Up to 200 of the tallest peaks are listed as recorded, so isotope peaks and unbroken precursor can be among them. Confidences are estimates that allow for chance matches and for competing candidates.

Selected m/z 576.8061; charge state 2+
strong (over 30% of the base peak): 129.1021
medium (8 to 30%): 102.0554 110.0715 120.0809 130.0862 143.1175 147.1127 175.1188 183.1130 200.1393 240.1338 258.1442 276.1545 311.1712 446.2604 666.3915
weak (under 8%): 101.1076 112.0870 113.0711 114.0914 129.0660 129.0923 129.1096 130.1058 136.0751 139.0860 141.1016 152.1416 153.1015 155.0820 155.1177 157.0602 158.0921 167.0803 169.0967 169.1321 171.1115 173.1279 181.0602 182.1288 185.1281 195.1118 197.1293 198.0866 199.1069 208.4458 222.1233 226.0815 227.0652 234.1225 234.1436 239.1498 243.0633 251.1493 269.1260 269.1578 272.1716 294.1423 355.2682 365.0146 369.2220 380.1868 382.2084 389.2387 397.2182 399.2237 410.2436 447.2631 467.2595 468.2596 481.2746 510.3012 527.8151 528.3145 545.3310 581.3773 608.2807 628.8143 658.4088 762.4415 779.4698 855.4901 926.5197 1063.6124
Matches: {"KAS(+79.97)QLVGIEK": 0.99}
PTMs: phosphorylation on S3 | Error: +2.2 ppm | Matched intensity: 60% | Bond coverage: 7 of 9 | Source protein: Ubiquitin-conjugating enzyme E2 T (UBE2T, Q9NPD8) | Protein positions: 182-191 | Observed mass: 1151.598 Da | Residues whose order the peaks leave open: K1-A2, S3-Q4
Ions assigned: y1 = 147.1127, y2 = 276.1545, y3 = 389.2387, y4 = 446.2604, y5 = 545.3310, y6 = 658.4088, b2 = 200.1393, b5 = 608.2807, y1-H2O = 129.1021, y1-NH3 = 130.0862, y2-H2O = 258.1442, y8-H3PO4 = 855.4901, b2-H2O = 182.1288, b2-NH3 = 183.1130, b3-H3PO4 = 269.1578, b4-H3PO4 = 397.2182, b5-H3PO4 = 510.3012, b7-H3PO4 = 666.3915, b8-H3PO4 = 779.4698, a1 = 101.1076, precursor-H3PO4^2 = 527.8151, int. VGIE = 399.2237, Imm-E = 102.0554, y1-H2O+i = 130.1058, y4+i = 447.2631, precursor-H3PO4^2+i = 528.3145

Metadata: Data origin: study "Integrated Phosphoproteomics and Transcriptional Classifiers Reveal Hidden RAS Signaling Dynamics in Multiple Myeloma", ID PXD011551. Material from Homo sapiens was analysed. Experimental condition: health: multiple myeloma; strain: MM.1S; extract: phosphopeptide enrichment (Fe3+-IMAC). Digested with trypsin. Peptides were fragmented with HCD and the spectra were recorded on Q Exactive Plus.